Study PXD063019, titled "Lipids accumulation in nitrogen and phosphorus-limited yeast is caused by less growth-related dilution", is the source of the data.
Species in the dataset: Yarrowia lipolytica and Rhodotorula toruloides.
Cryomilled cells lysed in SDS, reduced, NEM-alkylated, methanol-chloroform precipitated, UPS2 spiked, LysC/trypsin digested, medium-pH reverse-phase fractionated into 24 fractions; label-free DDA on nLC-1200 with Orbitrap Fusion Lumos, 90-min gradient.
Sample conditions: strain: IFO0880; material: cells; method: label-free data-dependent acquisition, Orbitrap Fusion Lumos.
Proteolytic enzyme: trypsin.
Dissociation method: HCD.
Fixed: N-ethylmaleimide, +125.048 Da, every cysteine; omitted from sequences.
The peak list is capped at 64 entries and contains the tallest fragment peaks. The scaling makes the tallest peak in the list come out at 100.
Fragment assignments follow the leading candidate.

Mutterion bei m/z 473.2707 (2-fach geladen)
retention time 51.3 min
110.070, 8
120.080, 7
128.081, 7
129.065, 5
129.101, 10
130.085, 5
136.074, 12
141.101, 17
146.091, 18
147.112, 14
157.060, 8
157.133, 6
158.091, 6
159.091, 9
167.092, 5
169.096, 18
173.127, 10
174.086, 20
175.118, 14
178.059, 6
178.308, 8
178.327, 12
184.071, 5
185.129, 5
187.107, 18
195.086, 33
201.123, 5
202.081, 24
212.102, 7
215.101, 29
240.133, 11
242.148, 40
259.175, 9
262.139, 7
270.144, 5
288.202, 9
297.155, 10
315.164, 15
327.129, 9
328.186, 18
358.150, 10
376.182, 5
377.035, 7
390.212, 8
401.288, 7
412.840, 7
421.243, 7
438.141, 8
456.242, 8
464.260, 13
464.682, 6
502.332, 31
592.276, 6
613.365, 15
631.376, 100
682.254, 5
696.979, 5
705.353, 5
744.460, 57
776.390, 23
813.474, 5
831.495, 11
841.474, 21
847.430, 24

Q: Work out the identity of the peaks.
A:
158.091: y1-NH3
174.086: a2
175.118: y1
184.071: b2-H2O
202.081: b2
288.202: y2
297.155: b3-H2O
315.164: b3
401.288: y3
464.260: prec-H2O++
502.332: y4
613.365: y5-H2O
631.376: y5
744.460: y6
813.474: y7-H2O
831.495: y7

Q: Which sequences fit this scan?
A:
  NSIETLIR (very high, 99%)

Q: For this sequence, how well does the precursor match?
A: By calculation the m/z is 473.2718, which means an error of -2.4 ppm.

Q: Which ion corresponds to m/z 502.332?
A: m/z 502.332 is assigned as y4, that is, the last 4 residues (TLIR), charge 1+.